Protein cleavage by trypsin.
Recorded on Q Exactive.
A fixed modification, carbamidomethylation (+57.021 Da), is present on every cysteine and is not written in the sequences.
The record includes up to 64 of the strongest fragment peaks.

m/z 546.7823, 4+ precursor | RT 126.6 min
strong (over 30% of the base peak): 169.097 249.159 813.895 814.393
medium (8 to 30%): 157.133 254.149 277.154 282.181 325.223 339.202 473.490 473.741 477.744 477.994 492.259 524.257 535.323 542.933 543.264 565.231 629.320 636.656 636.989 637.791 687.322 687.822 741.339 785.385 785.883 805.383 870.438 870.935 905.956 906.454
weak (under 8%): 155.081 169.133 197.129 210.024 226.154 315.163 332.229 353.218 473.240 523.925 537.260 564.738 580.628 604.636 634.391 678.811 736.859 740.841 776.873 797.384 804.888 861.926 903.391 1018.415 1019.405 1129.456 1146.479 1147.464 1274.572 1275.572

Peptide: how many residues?
19 residues.

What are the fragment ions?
[(332.229, "y3"), (492.259, "y4"), (629.320, "y5"), (315.163, "y5++"), (903.391, "y7"), (1018.415, "y8"), (1146.479, "y9"), (1274.572, "y10"), (637.791, "y10++"), (687.322, "y11++"), (736.859, "y12++"), (785.385, "y13++"), (523.925, "y13+++"), (813.895, "y14++"), (542.933, "y14+++"), (870.438, "y15++"), (580.628, "y15+++"), (905.956, "y16++"), (636.656, "y17+++"), (477.744, "y17++++"), (277.154, "b2"), (1129.456, "y9-NH3"), (564.738, "y9-H2O++"), (565.231, "y9-NH3++"), (678.811, "y11-NH3++"), (776.873, "y13-NH3++"), (804.888, "y14-H2O++"), (805.383, "y14-NH3++"), (861.926, "y15-NH3++"), (249.159, "a2"), (155.081, "int. GP"), (169.097, "int. PA"), (169.133, "int. PV-CO"), (197.129, "int. PV"), (254.149, "int. GPV"), (282.181, "int. LPA"), (339.202, "int. PAIG"), (353.218, "int. GPVV"), (535.323, "int. PAIGPV"), (477.994, "y17++++ isotope"), (524.257, "y13+++ isotope"), (543.264, "y14+++ isotope"), (636.989, "y17+++ isotope"), (687.822, "y11++ isotope"), (785.883, "y13++ isotope"), (814.393, "y14++ isotope"), (870.935, "y15++ isotope"), (906.454, "y16++ isotope"), (1275.572, "y10 isotope")]

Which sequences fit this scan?
YLPAIGPVVKQDCNHCGKK
Chance of being right: 99%
Next best: none found